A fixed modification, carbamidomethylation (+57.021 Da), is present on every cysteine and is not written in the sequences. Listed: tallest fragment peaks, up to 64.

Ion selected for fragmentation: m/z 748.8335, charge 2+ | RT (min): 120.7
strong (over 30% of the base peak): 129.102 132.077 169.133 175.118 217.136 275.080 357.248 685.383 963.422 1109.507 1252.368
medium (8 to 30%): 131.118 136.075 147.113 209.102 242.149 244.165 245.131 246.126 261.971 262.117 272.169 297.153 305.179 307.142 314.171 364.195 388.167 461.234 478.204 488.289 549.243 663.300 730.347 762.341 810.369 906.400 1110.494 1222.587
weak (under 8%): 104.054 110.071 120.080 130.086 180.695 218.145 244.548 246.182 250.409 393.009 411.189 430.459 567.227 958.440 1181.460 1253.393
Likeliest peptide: NCIGQNFAMNEAK (very high)
Modifications: only the fixed ones
Theoretical neutral mass: 1495.6548 Da
Share of listed intensity explained: 27%
Bonds covered: 6 of 12
Protein: Cytochrome P450 (TRIADDRAFT_33160, B3SCC6)
Location: 436-448
Stretches of unproven order: N1-C2, G4-N6, A8-M9, N10-A12
Ions assigned:
275.08 → b2
1109.51 → y10
129.10 → y1-H2O
147.11 → y1
663.30 → y6
1222.59 → y11
461.23 → y4
906.40 → y8-H2O
388.17 → b3
810.37 → y7
130.09 → y1-NH3
104.05 → imm. M
120.08 → imm. F

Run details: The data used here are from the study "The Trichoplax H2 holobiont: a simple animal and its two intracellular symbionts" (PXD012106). The sample is from Trichoplax sp. H2. The sample: material: whole animals. The digesting enzyme was trypsin. Fragmentation was carried out by HCD, with Q Exactive as the instrument.